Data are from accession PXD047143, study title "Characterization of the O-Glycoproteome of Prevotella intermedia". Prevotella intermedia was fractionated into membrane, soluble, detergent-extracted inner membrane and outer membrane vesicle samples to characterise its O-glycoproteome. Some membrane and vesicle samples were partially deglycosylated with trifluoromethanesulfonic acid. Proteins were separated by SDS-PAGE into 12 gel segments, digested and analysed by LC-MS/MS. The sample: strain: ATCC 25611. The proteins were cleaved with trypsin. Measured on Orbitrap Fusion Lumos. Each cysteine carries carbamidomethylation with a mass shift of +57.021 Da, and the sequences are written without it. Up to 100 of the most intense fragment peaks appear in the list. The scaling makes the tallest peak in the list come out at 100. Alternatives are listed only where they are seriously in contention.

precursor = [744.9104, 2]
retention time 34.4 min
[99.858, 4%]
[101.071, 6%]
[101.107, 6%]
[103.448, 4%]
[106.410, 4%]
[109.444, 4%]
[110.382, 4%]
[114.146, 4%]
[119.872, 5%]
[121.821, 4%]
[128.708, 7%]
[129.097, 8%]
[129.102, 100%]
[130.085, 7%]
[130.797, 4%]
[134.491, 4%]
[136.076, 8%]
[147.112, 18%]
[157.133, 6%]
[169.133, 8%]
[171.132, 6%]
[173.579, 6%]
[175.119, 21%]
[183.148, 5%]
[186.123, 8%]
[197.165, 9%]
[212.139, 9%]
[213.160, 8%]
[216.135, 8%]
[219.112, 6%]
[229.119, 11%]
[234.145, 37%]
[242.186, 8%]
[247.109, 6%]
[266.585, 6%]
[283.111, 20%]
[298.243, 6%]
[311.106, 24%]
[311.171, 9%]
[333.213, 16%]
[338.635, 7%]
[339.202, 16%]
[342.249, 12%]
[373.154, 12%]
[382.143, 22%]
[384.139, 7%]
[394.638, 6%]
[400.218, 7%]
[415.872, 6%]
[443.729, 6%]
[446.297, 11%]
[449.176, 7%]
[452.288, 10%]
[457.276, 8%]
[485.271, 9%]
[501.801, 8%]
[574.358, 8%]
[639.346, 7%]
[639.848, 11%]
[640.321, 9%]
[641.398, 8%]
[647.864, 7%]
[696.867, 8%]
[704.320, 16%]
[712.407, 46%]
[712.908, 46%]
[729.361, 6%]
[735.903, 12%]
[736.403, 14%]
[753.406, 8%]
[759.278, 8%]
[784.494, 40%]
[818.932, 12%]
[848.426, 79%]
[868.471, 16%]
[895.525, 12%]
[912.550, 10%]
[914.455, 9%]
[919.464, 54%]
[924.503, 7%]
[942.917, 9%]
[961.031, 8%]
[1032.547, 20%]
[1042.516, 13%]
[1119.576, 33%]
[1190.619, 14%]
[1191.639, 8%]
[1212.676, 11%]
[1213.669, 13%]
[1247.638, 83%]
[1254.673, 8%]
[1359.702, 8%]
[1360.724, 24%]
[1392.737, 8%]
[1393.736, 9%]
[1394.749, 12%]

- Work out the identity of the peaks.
  101.11 = a1+; 136.08 = immonium Y; 175.12 = y1+; 242.19 = b2+; 457.28 = b5+; 641.40 = b7+; 735.90 = precursor-H2O++; 736.40 = precursor-NH3++; 848.43 = y7+; 919.46 = y8+; 1032.55 = y9+; 1119.58 = y10+; 1190.62 = y11+; 1247.64 = y12+; 1360.72 = y13+

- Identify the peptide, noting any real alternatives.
  KIGASIAPYLNADR, probability 99%
Probably mixed in: KM(ox)NWQPIQLVSK, 2+, precursor 744.40. Ions: 147.11 = y1+; 234.15 = y2+; 333.21 = y3+; 446.30 = y4+; 574.36 = y5+; 704.32 = b5+; 784.49 = y7+; 912.55 = y8+; 914.46 = b7+; 1042.52 = b8+; 1212.68 = y10+; 1254.67 = b10+; 1359.70 = y11+